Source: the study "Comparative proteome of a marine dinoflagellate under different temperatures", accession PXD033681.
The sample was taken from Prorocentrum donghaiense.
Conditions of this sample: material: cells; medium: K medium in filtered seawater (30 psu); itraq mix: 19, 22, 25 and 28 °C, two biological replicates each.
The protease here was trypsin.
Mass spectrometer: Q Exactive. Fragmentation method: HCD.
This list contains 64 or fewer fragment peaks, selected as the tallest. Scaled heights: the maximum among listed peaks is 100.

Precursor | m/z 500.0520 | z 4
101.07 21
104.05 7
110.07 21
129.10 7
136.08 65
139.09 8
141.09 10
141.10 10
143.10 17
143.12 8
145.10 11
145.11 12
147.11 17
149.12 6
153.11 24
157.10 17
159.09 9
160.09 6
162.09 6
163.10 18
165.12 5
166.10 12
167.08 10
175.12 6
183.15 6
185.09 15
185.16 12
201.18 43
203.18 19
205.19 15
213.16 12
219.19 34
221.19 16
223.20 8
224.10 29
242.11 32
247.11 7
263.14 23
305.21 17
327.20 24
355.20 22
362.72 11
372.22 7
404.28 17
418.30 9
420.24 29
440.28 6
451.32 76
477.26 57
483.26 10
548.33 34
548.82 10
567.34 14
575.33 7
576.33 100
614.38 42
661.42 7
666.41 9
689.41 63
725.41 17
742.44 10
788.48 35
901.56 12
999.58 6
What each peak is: y1 451.32 | y2 614.38 | y3 742.44 | y6 999.58 | y7^2+ 548.82 | b4 689.41 | b5 788.48 | b6 901.56 | y3-17 725.41 | a4 661.42 | int PSG-18 224.10 | int PSG 242.11 | int LPSG 355.20 | int PSGLQ 483.26 | Imm-Q 101.07 | Imm-Y 136.08 | whole tag 305.21
Peptide call: [+304.2054]-EGVVVLPSGLQYK[+304.2054]
Confidence: secure
Modifications: an iTRAQ 8-plex tag on the N-terminus and an iTRAQ 8-plex tag on K13
Calculated monoisotopic mass: 1996.1818 Da
Precursor mass error: -1.5 ppm
Intensity explained: 38%
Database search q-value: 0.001
Observed mass: 1996.179 Da